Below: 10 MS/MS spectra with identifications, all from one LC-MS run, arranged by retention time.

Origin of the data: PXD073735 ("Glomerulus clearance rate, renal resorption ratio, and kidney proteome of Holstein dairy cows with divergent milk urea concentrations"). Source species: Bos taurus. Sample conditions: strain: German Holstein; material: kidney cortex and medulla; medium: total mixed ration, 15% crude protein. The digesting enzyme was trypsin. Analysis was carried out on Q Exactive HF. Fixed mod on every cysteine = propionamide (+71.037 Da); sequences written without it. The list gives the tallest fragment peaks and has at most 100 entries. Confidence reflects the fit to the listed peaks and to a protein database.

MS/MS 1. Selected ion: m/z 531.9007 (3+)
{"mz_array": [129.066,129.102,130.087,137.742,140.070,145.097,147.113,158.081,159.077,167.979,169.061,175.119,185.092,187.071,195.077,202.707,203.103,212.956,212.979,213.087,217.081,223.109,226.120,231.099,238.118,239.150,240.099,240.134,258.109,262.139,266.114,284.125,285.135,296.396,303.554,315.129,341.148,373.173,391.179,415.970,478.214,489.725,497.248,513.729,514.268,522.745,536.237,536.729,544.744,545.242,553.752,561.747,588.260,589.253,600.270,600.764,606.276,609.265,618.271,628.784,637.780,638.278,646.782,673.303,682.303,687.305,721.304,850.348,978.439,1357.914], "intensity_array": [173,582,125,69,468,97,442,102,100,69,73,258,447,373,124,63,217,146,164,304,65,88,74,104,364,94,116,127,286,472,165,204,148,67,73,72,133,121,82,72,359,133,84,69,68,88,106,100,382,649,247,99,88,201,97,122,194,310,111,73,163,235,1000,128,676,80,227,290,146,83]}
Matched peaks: y1 +K 147.113, y2 +D 262.139, y3 +E 391.179, y4 +S 478.214, y5 +Q 606.276, y6 +D 721.304, y7 +E 850.348, y8 +K 978.439, y8^2 489.725, y9^2 +Q 553.752, y10^2 +E 618.271, y11^2 +G 646.782, y12^2 +A 682.303, b2 +ET 231.099, y1-H2O 129.102, y1-NH3 130.087, y3-H2O 373.173, y5-H2O 588.260, y5-NH3 589.253, y9-H2O^2 544.744, y9-NH3^2 545.242, y10-H2O^2 609.265, y11-H2O^2 637.780, y11-NH3^2 638.278, y12-H2O^2 673.303, b2-H2O 213.087, b3-H2O 284.125, b4-H2O 341.148, a2 203.103, int AG 129.066, int GE-CO 159.077, int GE-H2O 169.061, int GE 187.071, int SE 217.081, int EQ-H2O 240.099, int EQ 258.109, int GEQ 315.129
Best match: ETAGEQKEDQSEDK
Confidence: 99%
Molecular formula: C62H100N18O31; Monoisotopic mass: 1592.6802 Da; Error: +0.1 ppm; Intensity explained: 69%; Bond coverage: 12 of 13

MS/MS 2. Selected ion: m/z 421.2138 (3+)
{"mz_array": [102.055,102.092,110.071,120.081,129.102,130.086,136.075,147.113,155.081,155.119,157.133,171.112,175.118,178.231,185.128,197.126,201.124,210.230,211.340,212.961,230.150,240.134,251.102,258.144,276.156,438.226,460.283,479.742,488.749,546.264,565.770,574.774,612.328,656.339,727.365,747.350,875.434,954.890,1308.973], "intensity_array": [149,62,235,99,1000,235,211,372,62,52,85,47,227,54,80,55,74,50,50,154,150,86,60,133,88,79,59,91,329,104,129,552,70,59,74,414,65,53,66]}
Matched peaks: y1 +K 147.113, y6 747.350, y7^2 +K 438.226, b2 +KE 258.144, y1-H2O 129.102, y1-NH3 130.086, b2-H2O 240.134, a2 230.150, immonium E 102.055
Best match: KEEKDENELK
Confidence: 90%
Molecular formula: C52H88N14O22; Monoisotopic mass: 1260.6198 Da; Error: -0.2 ppm; Intensity explained: 44%; Bond coverage: 4 of 9

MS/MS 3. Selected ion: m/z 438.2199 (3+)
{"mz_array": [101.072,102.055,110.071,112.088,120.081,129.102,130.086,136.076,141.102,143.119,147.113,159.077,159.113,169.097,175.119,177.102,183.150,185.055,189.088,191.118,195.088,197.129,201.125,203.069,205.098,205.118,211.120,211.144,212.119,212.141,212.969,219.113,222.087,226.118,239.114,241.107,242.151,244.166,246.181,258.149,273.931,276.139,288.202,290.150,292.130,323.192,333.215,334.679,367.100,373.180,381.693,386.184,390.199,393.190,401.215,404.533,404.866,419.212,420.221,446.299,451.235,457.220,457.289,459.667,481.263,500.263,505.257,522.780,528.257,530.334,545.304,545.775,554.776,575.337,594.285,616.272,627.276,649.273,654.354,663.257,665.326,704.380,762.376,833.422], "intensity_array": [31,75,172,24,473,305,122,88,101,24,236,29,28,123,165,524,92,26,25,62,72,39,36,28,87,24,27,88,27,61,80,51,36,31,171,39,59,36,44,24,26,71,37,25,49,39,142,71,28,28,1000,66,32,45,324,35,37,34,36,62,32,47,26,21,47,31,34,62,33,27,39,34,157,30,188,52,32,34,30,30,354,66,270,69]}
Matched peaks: y1 +K 147.113, y2 +V 246.181, y3 +S 333.215, y4 +I 446.299, y5 +E 575.337, y6 +E 704.380, y7 +E 833.422, y8^2 +K 481.263, y9^2 +M[Oxidation] 554.776, y10^3 +F 419.212, b2 +GF 205.098, y1-H2O 129.102, y1-NH3 130.086, y9-CH4SO^2 522.780, y9-H2O^2 545.775, a2 177.102, immonium E 102.055, immonium F 120.081
Best match: GFM[Oxidation]KEEEISVK
Confidence: 99%
Molecular formula: C57H93N13O20S; Monoisotopic mass: 1311.6381 Da; Error: -0.1 ppm; Intensity explained: 33%; Bond coverage: 10 of 10
Further peaks fit a co-eluting peptide: IPAGFQDK, 2+, precursor 438.23. Ions: b2 211.144, y3 390.199, y5 594.285, y6 665.326, y7 762.376

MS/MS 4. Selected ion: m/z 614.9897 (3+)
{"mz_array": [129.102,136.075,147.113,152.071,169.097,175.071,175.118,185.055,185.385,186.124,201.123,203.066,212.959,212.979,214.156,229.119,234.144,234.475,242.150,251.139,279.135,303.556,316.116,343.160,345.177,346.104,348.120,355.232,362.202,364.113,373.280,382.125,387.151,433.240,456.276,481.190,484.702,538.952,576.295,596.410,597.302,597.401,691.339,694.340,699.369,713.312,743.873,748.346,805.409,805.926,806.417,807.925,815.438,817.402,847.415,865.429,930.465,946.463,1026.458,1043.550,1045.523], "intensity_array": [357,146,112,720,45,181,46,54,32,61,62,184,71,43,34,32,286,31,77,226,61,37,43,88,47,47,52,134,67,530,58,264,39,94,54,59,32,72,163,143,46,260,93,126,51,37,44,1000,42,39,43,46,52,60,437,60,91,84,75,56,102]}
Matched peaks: y1 +K 147.113, y2 +S 234.144, y7 817.402, y8 +E 946.463, y9 +V 1045.523, y12^2 +NEV 694.340, y13^2 +V 743.873, y14^2 +K 807.925, y14^3 538.952, y15^2 +D 865.429, b2 +ID 229.119, b4 +KV 456.276, b6 +NE 699.369, b14^2 805.409, y1-H2O 129.102, a2 201.123
Best match: IDKVNEVVETNRPDSK
Confidence: 99%
Molecular formula: C77H131N23O29; Monoisotopic mass: 1841.9483 Da; Error: -0.6 ppm; Intensity explained: 21%; Bond coverage: 10 of 15

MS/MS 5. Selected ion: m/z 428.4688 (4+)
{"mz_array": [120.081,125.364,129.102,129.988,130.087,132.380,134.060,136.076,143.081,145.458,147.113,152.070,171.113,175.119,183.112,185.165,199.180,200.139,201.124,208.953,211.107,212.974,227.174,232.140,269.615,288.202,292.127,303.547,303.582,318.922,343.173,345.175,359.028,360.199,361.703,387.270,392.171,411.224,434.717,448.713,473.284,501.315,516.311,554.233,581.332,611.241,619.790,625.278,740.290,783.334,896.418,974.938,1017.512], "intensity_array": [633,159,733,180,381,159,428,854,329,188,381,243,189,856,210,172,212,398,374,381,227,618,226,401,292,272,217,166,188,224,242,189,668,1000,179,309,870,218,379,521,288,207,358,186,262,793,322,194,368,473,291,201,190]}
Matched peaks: y1 +R 175.119, y2 +G 232.140, y3 +Q 360.199, y4 +L 473.284, b7 783.334, b7^2 392.171, b8 +I 896.418, b8^2 448.713, b11^2 +IND 619.790, y3-NH3 343.173
Best match: DRTHGSEIINDLQGR
Confidence: 90%
Molecular formula: C69H115N25O26; Monoisotopic mass: 1709.8445 Da; Error: +0.9 ppm; Intensity explained: 28%; Bond coverage: 6 of 14

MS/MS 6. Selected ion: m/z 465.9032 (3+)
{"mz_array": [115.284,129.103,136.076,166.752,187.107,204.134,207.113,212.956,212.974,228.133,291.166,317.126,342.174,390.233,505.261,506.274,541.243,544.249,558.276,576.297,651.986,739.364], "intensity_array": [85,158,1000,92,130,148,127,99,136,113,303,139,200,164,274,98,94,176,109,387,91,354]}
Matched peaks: y2 +GK 204.134, y3 +S 291.166, y4 +V 390.233, y5 +D 505.261, y6 +A 576.297, y7 +Y 739.364, b2 +VQ 228.133, b3 +N 342.174, b5 +MA 544.249, y1-H2O 129.103, y2-NH3 187.107, int NMA 317.126, immonium Y 136.076
Best match: VQNMALYADVSGK
Confidence: 99%
Molecular formula: C60H98N16O20S; Monoisotopic mass: 1394.6864 Da; Error: +1.0 ppm; Intensity explained: 79%; Bond coverage: 9 of 12

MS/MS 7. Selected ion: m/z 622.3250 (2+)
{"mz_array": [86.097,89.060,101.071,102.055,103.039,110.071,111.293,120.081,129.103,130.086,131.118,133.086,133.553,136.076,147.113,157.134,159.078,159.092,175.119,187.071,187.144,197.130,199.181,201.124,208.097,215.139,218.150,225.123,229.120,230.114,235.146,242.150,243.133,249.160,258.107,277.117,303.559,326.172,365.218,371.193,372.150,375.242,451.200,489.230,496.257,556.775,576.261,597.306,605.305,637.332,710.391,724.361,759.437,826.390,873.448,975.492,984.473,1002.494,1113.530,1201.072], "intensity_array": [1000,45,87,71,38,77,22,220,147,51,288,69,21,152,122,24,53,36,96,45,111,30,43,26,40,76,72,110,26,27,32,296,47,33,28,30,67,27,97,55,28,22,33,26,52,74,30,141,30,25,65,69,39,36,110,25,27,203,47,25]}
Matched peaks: y1 +K 147.113, y2 +A 218.150, y3 +F 365.218, y4 +M 496.257, y5 +T 597.306, y6 +I 710.391, y7 +Y 873.448, y8 +E 1002.494, b2 +LQ 242.150, b3 +E 371.193, y1-H2O 129.103, y1-NH3 130.086, y2-NH3 201.124, y9-NH3 1113.530, y9-H2O^2 556.775, b2-NH3 225.123, int IT-CO 187.144, int IT-H2O 197.130, int IT 215.139, int QE-CO 230.114, int QE 258.107, int TMFA 451.200, immonium L/I 86.097, immonium Q 101.071, immonium E 102.055, immonium F 120.081, immonium Y 136.076
Best match: LQEYITMFAK
Confidence: 99%
Molecular formula: C58H90N12O16S; Monoisotopic mass: 1242.6318 Da; Error: +2.9 ppm; Intensity explained: 69%; Bond coverage: 8 of 9

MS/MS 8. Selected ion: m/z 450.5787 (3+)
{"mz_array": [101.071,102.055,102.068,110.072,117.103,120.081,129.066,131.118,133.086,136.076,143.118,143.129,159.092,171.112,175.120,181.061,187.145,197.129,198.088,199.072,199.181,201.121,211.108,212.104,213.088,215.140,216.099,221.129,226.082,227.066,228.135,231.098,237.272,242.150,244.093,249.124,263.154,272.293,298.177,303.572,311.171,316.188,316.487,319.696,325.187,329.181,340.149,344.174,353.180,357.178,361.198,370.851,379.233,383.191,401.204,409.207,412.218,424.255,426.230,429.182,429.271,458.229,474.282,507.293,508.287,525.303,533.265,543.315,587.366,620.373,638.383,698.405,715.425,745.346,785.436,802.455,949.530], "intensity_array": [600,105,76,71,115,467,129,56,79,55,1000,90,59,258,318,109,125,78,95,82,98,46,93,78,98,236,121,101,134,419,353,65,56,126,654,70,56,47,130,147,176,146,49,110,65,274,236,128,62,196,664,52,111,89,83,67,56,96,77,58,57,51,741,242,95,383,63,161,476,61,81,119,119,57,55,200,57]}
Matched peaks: y1 +R 175.120, y2 +W 361.198, y3 +I 474.282, y4 +L 587.366, y5 +Q 715.425, y6 +S 802.455, y7 +F 949.530, b2 +GL 171.112, b4 +ET 401.204, y2-NH3 344.174, y5-NH3 698.405, y6-NH3 785.436, b4-H2O 383.191, b7-H2O 745.346, a2 143.118, int SQL-H2O 311.171, int SQL 329.181, immonium Q 101.071, immonium E 102.055, immonium F 120.081, immonium W 159.092
Best match: GLETFSQLIWR
Confidence: 99%
Molecular formula: C63H96N16O17; Monoisotopic mass: 1348.7139 Da; Error: +0.2 ppm; Intensity explained: 47%; Bond coverage: 8 of 10

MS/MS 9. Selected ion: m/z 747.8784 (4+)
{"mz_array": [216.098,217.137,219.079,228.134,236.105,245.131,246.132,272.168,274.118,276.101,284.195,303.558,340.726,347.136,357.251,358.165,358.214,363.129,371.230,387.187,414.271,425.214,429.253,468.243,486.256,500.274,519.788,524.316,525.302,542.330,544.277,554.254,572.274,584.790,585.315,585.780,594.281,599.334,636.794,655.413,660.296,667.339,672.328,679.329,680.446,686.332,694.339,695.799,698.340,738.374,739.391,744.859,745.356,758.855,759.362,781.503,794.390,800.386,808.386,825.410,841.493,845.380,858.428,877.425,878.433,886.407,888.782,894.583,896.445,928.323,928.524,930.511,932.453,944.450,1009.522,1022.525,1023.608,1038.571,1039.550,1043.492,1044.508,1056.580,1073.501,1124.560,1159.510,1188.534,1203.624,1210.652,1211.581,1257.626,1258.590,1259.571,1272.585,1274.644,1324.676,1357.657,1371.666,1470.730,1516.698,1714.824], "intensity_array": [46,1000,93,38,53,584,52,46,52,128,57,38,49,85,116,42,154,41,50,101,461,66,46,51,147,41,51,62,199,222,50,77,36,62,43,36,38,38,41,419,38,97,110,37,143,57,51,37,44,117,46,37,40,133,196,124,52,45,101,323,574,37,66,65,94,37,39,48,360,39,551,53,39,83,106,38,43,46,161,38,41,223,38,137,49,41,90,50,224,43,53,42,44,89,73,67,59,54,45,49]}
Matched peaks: y3 +PLK 357.251, y4 +G 414.271, y5 +Q 542.330, y6 +L 655.413, y7 +W 841.493, y8 +S 928.524, y9 +Q 1056.580, y10 +M[Oxidation] 1203.624, y11 +A 1274.644, b2 +ML 245.131, b3 +L 358.214, b4 +A 429.253, b5 +D 544.277, b6 +Q 672.328, b9 +GQS 944.450, b12^2 +WKE 694.339, b13 +E 1516.698, b13^2 758.855, b14^2 +V 808.386, b15 +V 1714.824, y5-NH3 525.302, y9-H2O 1038.571, y9-NH3 1039.550, y9-H2O^2 519.788, y11-CH4SO 1210.652, y11-NH3 1257.626, a2 217.137, int QS 216.098, int AM[Oxidation] 219.079, int SW 274.118, int M[Oxidation]Q 276.101, int AM[Oxidation]Q 347.136, int KEE 387.187, int KEEV 486.256, b13^2+i 759.362
Best match: MLLADQGQSWKEEVVAM[Oxidation]QSWLQGPLK
Confidence: 99%
Molecular formula: C133H210N34O40S2; Monoisotopic mass: 2987.4885 Da; Error: -1.3 ppm; Intensity explained: 60%; Bond coverage: 18 of 25

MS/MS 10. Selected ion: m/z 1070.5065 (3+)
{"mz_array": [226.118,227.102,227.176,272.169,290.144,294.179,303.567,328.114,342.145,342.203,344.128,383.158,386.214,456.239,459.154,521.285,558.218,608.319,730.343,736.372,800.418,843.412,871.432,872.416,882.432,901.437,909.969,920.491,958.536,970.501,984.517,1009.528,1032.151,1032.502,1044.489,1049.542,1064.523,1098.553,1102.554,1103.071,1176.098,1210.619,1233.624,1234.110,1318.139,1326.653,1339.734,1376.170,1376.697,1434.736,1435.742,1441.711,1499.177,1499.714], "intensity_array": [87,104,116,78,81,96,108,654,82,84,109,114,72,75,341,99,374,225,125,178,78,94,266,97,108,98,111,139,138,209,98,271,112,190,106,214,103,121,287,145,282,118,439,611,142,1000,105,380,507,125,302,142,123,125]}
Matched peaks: y2 +DR 290.144, y7 871.432, y8 +V 970.501, y9 +Q 1098.553, y12 +SLH 1435.742, y17^2 1009.528, y18^2 +W 1102.554, y19^2 +F 1176.098, y20^2 +D 1233.624, y21^2 +W 1326.653, y22^2 +V 1376.170, y23^2 +M 1441.711, b3 +DPD 328.114, b4 +M 459.154, b5 +V 558.218, y21-NH3^2 1318.139, prec-H2O^3 1064.523, int PE 227.102, int PDM 344.128
Best match: DPDMVWDFWSLRPESLHQVSFLFSDR
Confidence: 90%
Molecular formula: C148H209N37O42S; Monoisotopic mass: 3208.5077 Da; Error: -3.1 ppm; Intensity explained: 53%; Bond coverage: 12 of 25